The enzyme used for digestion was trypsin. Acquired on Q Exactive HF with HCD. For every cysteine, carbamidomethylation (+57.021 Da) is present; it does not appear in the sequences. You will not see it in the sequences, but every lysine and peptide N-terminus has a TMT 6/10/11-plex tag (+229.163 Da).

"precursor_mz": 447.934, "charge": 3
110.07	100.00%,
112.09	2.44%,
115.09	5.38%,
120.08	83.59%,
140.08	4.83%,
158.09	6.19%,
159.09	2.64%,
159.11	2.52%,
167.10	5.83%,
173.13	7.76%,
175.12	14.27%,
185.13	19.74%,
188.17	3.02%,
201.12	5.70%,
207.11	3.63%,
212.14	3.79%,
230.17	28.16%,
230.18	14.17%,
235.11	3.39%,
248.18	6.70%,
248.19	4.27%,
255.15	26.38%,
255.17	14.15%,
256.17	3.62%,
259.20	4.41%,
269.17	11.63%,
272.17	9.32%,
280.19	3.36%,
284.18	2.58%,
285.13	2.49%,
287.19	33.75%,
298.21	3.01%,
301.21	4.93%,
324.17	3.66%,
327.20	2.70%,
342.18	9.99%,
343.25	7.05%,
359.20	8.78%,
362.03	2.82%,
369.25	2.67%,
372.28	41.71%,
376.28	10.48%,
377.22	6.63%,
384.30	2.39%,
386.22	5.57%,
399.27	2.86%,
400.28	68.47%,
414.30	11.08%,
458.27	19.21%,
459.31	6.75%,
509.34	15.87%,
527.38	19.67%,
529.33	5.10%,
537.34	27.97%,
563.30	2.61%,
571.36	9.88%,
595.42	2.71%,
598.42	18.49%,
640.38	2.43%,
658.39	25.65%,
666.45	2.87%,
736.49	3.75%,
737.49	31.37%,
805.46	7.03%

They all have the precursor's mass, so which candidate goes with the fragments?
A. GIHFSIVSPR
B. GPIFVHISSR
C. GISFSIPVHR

Answer: A
Matched b and y ions stand at 12 for A, 2 for B and 3 for C.

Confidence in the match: high
Annotation: 110.07 H immonium, 112.09 R-NH3 immonium, 120.08 F immonium, 158.09 y1-NH3, 173.13 internal SI-CO, 175.12 y1, 201.12 internal SI, 207.11 internal FS-CO, 230.17 tag ion, 235.11 internal FS, 255.15 y2-NH3, 259.20 a1, 269.17 b3^2, 272.17 y2, 285.13 internal HF, 287.19 b1, 342.18 y3-NH3, 359.20 y3, 372.28 a2, 377.22 b5-H2O^2, 386.22 b5^2, 400.28 b2, 458.27 y4, 509.34 a3, 537.34 b3, 571.36 y5, 640.38 y6-H2O, 658.39 y6, 805.46 y7